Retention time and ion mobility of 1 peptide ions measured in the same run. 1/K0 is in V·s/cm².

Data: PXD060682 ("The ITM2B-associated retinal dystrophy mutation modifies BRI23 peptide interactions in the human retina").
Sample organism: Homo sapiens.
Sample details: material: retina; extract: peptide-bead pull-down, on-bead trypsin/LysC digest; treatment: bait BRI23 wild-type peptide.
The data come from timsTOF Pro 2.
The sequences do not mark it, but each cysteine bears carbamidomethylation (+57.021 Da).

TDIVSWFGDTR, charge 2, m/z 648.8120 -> 1/K0 0.943, RT 36.4 min